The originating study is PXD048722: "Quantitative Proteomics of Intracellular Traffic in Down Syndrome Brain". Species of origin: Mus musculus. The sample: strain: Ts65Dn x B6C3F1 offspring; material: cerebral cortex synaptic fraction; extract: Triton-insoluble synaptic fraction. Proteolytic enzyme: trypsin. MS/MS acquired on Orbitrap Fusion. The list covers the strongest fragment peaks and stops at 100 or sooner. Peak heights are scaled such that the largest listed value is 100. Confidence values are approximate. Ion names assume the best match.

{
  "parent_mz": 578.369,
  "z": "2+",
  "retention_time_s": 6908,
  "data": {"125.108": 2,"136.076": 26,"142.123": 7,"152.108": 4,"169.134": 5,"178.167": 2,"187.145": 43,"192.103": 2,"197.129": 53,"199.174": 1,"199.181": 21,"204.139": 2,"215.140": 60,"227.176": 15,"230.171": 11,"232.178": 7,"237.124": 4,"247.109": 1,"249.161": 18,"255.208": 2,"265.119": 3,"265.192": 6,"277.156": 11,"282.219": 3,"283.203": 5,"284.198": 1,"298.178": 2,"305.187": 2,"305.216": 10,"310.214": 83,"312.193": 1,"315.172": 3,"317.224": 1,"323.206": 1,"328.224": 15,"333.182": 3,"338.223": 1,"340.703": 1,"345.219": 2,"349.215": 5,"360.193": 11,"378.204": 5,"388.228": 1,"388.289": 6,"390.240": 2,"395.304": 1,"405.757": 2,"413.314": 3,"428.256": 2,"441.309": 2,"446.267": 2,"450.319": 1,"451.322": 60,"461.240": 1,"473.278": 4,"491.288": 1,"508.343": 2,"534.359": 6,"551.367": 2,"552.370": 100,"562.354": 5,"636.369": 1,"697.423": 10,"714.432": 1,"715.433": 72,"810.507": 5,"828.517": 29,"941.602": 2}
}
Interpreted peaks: 451.322 = y1, 552.370 = y2, 715.433 = y3, 828.517 = y4, 941.602 = y5, 215.140 = b2, 328.224 = b3, 441.309 = b4, 534.359 = y2-H2O, 697.423 = y3-H2O, 810.507 = y4-H2O, 405.757 = y4-H2O++, 197.129 = b2-H2O, 310.214 = b3-H2O, 187.145 = a2, 413.314 = a4, 199.181 = int(IL-CO), 227.176 = int(IL), 237.124 = int(YT-CO), 247.109 = int(YT-H2O), 249.161 = int(LY-CO), 265.119 = int(YT), 277.156 = int(LY), 360.193 = int(LYT-H2O), 378.204 = int(LYT), 390.240 = int(ILY), 491.288 = int(TILY), 136.076 = immonium Y, 305.216 = whole tag
Proposed peptide: LTILYTK(+304.21), probability 98%
Molecular formula: C49[13C]7H95N9[15N]2O14 | Calculated monoisotopic mass: 1154.7236 Da | Matched intensity: 86% | Backbone bonds with an ion: 5 of 6 | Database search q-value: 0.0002 | Organism: Mus musculus | Neutral mass: 1154.723 Da